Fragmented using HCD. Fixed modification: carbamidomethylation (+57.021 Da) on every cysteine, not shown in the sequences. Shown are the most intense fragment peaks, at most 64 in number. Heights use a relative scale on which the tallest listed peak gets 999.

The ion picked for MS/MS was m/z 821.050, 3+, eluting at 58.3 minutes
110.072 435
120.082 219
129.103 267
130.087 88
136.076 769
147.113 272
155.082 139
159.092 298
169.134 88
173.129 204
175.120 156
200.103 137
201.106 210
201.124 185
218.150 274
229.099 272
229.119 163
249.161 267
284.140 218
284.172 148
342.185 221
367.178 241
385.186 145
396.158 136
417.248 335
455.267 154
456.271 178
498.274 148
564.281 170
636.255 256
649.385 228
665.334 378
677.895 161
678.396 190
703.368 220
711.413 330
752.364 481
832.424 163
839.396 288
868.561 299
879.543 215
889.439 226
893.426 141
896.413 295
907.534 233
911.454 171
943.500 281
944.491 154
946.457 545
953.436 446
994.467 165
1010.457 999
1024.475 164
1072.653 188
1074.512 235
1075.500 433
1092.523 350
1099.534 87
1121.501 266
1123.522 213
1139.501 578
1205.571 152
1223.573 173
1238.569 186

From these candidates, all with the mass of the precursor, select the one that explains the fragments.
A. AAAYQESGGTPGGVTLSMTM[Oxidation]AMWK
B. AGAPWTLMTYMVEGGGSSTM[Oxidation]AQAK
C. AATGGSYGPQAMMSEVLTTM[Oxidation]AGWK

Select B (AGAPWTLMTYMVEGGGSSTM[Oxidation]AQAK).

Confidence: 99%
Labelled peaks:
y1-18 129.103
y1-17 130.087
Imm-Y 136.076
y1 147.113
Imm-W 159.092
b3 200.103
y2-17 201.124
y2 218.150
internal-VE 229.119
internal-PW 284.140
internal-PWT-18 367.178
internal-PWT 385.186
internal-MTY 396.158
y4 417.248
internal-PWTL 498.274
y5 564.281
y6 665.334
y7 752.364
y8 839.396
y10-64 889.439
y9 896.413
b9-18 911.454
y11-64 946.457
y10 953.436
y11 1010.457
b10-18 1074.512
y12-64 1075.500
b10 1092.523
y12-18 1121.501
y12 1139.501
b11 1223.573
y13 1238.569